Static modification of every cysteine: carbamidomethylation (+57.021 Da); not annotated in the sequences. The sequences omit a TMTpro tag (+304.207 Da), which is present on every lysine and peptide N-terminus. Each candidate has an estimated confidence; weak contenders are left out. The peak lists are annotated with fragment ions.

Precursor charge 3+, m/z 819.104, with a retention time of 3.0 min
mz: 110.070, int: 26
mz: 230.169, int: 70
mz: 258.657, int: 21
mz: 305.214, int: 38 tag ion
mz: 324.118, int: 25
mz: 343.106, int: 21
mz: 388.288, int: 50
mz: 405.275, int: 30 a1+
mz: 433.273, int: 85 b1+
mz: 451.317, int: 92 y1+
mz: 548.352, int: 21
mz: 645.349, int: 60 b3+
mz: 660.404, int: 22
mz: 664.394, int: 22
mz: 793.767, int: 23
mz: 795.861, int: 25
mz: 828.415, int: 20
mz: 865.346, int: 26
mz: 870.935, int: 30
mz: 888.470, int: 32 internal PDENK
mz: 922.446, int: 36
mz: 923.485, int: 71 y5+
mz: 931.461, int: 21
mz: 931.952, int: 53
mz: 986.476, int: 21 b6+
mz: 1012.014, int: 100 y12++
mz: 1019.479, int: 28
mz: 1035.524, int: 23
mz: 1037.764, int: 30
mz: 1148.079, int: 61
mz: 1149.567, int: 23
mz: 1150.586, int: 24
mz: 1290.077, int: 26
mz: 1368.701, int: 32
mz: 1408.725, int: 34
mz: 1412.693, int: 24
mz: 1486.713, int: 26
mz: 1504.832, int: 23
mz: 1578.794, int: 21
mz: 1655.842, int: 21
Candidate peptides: {"QPDPDENKPMEDK": "good, 90%"}
Formula: C87[13C]21H174N20[15N]6O35S
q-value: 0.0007
Protein match: Calpastatin (CAST, P20810)
Protein positions: 582-594
Taxon: Homo sapiens

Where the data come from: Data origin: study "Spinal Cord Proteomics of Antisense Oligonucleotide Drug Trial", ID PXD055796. Species: Homo sapiens. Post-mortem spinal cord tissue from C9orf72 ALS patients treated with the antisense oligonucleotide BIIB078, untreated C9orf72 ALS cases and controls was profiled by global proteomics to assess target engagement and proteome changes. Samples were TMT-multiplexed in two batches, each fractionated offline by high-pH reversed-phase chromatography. The peptides result from digestion with trypsin. Instrument used: Orbitrap Astral. Fragmentation used: HCD.